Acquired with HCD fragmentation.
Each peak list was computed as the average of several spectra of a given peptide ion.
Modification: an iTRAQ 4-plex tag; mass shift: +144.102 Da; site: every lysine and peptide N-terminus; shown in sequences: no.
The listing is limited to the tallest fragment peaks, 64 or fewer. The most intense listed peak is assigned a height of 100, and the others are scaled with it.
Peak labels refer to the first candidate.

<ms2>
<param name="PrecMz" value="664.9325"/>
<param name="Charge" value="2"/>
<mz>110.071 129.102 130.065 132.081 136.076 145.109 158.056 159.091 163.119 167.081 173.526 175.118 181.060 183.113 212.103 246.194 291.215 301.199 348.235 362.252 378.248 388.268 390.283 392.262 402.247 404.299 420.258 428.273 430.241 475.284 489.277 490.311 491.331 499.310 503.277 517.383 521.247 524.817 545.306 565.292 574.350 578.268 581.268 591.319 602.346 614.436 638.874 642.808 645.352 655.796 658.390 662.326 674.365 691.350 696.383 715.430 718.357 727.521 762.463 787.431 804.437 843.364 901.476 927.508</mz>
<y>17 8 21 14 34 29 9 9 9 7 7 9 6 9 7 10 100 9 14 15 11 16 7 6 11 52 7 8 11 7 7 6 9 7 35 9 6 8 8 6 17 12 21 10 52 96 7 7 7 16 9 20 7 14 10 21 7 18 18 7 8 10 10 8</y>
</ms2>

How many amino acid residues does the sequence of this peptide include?
9 residues long.

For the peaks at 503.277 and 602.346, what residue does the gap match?
Observed difference: 99.069. Matching residue: valine (V). Residue mass: 99.068.

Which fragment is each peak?
145.11 -> intact tag, 291.22 -> y1, 404.30 -> y2, 475.28 -> a3, 503.28 -> b3, 517.38 -> y3, 574.35 -> a4, 602.35 -> b4, 614.44 -> y4, 715.43 -> b5, 727.52 -> y5

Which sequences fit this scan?
1. LMNVIPLIK [firm, 99%]